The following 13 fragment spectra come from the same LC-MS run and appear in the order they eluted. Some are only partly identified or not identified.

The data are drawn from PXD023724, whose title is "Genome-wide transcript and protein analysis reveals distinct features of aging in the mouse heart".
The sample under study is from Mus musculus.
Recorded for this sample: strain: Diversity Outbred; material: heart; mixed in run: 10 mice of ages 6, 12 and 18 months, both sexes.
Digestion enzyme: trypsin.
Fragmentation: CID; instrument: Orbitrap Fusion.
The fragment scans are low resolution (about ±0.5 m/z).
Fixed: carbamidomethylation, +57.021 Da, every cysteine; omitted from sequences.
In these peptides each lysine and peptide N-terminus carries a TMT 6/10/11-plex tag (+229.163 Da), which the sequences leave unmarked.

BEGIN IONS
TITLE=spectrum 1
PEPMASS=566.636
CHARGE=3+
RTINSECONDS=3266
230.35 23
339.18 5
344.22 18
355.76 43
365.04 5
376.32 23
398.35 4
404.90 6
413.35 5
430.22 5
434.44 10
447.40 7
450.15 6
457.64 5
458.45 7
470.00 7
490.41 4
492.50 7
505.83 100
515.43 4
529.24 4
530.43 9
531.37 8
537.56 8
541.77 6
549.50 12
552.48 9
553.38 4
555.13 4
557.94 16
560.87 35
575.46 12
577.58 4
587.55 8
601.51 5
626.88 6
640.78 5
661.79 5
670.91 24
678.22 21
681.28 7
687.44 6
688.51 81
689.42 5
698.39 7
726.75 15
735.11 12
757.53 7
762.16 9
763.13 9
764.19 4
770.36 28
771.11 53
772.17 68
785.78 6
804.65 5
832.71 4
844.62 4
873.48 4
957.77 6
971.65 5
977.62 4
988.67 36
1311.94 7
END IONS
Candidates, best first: not identified

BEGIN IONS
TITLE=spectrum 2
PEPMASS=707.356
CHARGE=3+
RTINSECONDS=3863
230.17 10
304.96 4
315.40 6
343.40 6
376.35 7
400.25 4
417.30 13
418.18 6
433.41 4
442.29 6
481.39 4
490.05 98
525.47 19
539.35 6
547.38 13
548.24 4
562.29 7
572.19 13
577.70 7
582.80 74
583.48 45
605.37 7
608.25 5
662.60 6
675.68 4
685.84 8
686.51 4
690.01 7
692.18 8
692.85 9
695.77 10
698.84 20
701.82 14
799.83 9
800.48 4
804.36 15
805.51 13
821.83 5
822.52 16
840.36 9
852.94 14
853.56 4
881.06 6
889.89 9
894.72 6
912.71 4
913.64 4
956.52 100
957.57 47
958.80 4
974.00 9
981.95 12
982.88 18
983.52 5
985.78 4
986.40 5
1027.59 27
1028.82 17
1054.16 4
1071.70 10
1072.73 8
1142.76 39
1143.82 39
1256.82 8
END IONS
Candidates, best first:
  IVYGHLDDPANQEIER + a sodium ion in place of a proton (+21.982 Da) (site open) - highly likely, 90%
Fragment annotation:
315.40: a1
343.40: b1
417.30: y3
442.29: b2
490.05: y8^2
547.38: y9^2
572.19: b8^2
605.37: b3
662.60: b4
701.82: precursor-18^3
840.36: y14^2
889.89: y15^2
894.72: b6-18
912.71: b6
1027.59: b7
1142.76: b8

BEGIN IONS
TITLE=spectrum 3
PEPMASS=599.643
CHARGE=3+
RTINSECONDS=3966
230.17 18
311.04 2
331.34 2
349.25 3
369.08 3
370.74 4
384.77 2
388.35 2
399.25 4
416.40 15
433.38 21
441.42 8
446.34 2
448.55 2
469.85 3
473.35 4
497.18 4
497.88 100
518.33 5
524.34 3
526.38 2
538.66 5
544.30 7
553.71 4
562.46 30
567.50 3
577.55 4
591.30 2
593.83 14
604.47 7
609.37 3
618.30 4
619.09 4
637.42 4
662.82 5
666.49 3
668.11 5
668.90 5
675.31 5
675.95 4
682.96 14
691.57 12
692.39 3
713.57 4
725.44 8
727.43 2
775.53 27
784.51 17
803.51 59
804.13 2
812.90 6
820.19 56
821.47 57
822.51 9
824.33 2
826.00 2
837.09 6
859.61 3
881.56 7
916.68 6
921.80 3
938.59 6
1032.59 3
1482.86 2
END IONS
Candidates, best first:
  WGSNELPAEEGK with a sodium ion in place of a proton (+21.982 Da); the site is not settled - highly likely, 90%
Fragment annotation:
388.35: a1
416.40: b1
433.38: y2
441.42: y6^2
473.35: b2
497.88: y7^2
562.46: y3
593.83: precursor-18^3
609.37: b9-18^2
691.57: y11^2
713.57: y4
775.53: a5
784.51: y5
803.51: b5
881.56: y6
916.68: b6

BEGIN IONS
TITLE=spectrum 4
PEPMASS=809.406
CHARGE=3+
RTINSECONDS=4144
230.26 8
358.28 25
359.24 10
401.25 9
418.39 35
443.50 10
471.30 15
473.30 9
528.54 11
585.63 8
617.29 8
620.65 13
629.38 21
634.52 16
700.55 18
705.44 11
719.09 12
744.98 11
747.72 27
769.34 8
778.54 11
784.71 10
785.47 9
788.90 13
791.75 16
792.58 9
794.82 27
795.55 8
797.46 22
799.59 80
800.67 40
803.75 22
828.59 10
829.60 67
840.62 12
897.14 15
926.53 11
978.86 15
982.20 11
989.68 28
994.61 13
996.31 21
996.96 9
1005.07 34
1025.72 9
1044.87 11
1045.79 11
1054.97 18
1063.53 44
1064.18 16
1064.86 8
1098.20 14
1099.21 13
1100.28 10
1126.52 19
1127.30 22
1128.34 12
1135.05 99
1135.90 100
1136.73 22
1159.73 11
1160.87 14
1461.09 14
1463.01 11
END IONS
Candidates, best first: unknown

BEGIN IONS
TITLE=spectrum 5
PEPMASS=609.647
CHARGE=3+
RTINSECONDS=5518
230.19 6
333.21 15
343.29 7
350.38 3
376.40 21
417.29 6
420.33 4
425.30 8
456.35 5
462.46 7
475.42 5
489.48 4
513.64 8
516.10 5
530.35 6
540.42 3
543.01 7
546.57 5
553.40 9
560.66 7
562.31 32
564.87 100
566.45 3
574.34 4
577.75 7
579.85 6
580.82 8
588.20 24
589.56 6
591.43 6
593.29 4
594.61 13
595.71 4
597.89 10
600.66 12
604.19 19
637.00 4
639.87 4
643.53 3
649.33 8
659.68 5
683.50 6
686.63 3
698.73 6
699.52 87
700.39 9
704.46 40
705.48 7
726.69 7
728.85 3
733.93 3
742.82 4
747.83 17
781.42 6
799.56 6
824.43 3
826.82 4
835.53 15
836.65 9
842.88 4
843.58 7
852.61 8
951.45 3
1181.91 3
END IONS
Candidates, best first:
  ILGADTSVDLEETGR and a sodium ion in place of a proton (+21.982 Da), position not fixed by the fragments - highly likely, 90%
Fragment annotation:
333.21: y3
343.29: b1
456.35: b2
462.46: y4
513.64: b3
564.87: y10^2
683.50: b11^2
686.63: y13^2
699.52: b5
700.39: b5 isotope
747.83: b12^2

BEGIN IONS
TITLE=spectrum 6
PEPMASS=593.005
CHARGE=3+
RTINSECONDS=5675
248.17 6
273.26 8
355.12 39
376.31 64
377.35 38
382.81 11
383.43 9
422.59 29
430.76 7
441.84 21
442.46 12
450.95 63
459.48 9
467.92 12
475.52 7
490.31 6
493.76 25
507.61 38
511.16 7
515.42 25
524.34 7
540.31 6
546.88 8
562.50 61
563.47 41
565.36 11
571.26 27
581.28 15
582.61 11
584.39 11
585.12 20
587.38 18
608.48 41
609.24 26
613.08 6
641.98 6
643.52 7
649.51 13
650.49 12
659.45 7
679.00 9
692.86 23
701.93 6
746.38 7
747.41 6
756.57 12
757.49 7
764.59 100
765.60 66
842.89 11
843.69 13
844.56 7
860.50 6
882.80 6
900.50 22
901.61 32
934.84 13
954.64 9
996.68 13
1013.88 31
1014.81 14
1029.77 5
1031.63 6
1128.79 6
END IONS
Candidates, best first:
  HIYLSGIN[+0.9840]SWK - highly likely, 95%
Fragment annotation:
376.31: y1
382.81: y4^2
422.59: b5^2
450.95: b6^2
467.92: y6^2
507.61: b7^2
562.50: y2
587.38: precursor-18^3
608.48: b9^2
643.52: b3
649.51: y3 or y9^2
756.57: b4
757.49: b4 isotope
764.59: y4
843.69: b5
844.56: b5 isotope
900.50: b6
934.84: y6
1013.88: b7
1014.81: b7 isotope
1128.79: b8

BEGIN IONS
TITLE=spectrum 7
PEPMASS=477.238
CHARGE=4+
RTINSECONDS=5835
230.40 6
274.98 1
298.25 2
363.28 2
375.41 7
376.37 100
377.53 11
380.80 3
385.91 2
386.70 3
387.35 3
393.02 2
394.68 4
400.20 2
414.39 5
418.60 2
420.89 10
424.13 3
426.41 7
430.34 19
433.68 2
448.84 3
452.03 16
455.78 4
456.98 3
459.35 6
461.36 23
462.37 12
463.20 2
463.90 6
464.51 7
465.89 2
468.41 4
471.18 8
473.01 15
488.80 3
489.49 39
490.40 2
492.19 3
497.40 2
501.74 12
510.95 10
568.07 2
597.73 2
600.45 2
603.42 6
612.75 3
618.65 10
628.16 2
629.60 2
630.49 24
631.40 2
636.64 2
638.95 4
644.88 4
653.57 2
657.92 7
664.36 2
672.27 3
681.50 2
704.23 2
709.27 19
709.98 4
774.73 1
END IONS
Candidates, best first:
  AITDAAMM[+15.9949]AEELK plus a calcium ion in place of two protons (+37.947 Da), site not determined - more likely than not, 75%
  AITDAAM[+15.9949]MAEELK with a calcium ion in place of two protons (+37.947 Da); the site is not settled - less likely, 15%
Fragment annotation (first sequence):
376.37: y1
377.53: y1 isotope
414.39: b2
473.01: precursor-18^4
489.49: y2
490.40: y2 isotope
600.45: y3-18
603.42: y8^2
618.65: y3
630.49: b4
631.40: b4 isotope
638.95: y9^2
644.88: b10^2
709.27: b11^2

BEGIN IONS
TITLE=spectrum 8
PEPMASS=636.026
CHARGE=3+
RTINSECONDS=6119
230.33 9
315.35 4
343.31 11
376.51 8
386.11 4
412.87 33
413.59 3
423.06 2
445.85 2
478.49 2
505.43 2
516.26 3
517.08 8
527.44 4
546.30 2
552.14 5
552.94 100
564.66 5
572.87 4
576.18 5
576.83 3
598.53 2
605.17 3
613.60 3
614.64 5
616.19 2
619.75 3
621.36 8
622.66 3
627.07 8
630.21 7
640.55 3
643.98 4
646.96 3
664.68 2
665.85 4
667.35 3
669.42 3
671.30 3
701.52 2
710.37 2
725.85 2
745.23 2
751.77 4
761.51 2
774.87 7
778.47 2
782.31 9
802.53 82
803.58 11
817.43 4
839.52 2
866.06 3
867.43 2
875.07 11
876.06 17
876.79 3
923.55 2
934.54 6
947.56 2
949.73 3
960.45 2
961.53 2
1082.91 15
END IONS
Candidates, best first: unknown

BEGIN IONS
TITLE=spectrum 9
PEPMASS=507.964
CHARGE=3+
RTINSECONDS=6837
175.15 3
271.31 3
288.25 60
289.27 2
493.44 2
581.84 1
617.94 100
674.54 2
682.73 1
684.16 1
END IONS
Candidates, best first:
  IAATILTSPDLR and a sodium ion in place of a proton (+21.982 Da), position not fixed by the fragments - about even, 40%
Fragment annotation:
175.15: y1
271.31: y2-17
288.25: y2
617.94: b10^2

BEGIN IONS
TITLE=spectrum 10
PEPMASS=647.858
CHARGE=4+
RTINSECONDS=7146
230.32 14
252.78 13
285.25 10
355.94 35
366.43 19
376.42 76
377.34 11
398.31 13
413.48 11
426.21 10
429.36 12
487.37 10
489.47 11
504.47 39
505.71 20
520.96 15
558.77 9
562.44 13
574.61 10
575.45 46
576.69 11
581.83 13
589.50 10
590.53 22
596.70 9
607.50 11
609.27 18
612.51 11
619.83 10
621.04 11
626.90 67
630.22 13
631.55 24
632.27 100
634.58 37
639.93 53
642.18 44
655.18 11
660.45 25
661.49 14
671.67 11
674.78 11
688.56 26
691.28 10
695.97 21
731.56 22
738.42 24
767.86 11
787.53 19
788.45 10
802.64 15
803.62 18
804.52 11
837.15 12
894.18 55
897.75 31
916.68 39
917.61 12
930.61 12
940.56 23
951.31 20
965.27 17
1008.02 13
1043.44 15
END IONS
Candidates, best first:
  M[+15.9949]VLAAAGGVEHQQLLDLAQK + a sodium ion in place of a proton (+21.982 Da) (site open) - highly likely, 90%
Fragment annotation:
252.78: y2^2
376.42: y1
487.37: y2-17
504.47: y2
575.45: y3
589.50: b3
660.45: b4
661.49: b4 isotope
688.56: y4
731.56: b5
787.53: y11^2
802.64: b6
803.62: y5
804.52: y5 isotope
837.15: b14^2 or y12^2
894.18: y14^2
916.68: y6
917.61: y6 isotope
951.31: b16^2
965.27: y16^2
1043.44: b18^2

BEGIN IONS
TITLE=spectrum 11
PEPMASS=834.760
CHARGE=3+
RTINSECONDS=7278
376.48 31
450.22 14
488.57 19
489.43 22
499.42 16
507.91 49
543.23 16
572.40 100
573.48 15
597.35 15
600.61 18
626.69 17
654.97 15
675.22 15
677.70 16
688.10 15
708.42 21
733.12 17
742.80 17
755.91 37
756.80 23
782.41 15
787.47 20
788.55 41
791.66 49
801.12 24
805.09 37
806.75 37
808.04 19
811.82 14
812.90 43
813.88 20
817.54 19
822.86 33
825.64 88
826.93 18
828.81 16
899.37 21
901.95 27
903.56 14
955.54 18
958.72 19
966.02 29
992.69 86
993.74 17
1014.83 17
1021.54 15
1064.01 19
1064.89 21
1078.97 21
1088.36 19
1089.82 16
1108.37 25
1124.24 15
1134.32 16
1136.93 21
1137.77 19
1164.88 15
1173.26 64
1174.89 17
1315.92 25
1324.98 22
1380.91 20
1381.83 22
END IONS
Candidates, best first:
  VQDTDNWVSVDSVTSEIK + a sodium ion in place of a proton (+21.982 Da) (site open) - highly likely, 90%
Fragment annotation:
376.48: y1
489.43: y2
572.40: b3
573.48: b3 isotope
755.91: b11^2
788.55: b5
801.12: y12^2
806.75: y5
966.02: y15^2
992.69: y7
993.74: y7 isotope
1064.01: b17^2
1315.92: y10

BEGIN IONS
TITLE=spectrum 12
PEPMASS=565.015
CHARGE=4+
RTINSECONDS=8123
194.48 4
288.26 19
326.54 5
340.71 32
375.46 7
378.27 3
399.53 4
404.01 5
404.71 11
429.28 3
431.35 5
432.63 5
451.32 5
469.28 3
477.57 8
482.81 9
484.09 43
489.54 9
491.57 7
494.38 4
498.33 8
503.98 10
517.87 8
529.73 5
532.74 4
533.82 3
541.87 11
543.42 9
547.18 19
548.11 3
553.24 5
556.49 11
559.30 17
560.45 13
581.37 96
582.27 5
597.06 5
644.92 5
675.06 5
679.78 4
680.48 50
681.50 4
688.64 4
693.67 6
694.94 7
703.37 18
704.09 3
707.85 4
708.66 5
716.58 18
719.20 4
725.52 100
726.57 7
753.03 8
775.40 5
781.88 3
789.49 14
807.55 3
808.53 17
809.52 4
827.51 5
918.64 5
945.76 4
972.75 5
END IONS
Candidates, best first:
  GFFVQPTVFSNVTDEM[+15.9949]R plus a calcium ion in place of two protons (+37.947 Da), site not determined - about even, 40%
Fragment annotation:
340.71: b4^2
581.37: b3
582.27: b3 isotope
680.48: b4
681.50: b4 isotope
716.58: y12-18^2
725.52: y12^2
789.49: y13^2
808.53: b5
809.52: b5 isotope
827.51: b13^2

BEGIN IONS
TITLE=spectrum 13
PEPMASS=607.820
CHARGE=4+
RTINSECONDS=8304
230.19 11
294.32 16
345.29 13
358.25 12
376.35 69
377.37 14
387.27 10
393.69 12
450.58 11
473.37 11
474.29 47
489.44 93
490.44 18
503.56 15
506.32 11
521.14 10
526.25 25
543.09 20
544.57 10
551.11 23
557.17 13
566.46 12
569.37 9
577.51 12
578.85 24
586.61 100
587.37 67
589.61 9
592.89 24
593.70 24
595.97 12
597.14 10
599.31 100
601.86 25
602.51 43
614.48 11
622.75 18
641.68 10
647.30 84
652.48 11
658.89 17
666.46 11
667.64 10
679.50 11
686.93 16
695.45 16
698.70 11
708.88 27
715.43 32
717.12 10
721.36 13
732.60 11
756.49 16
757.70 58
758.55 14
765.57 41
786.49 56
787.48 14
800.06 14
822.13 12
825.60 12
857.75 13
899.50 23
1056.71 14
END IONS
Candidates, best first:
  DELQALLTATGTAGSQDIK + a calcium ion in place of two protons (+37.947 Da) (site open) - highly likely, 90%
Fragment annotation:
345.29: b1
376.35: y1
377.37: y1 isotope
474.29: b2
489.44: y2
490.44: y2 isotope
569.37: b3-18
592.89: b9^2
622.75: y10^2
708.88: y12^2
715.43: b4
757.70: b13^2
765.57: y13^2
786.49: b5 or b14^2
822.13: y14^2
857.75: y15^2
899.50: b6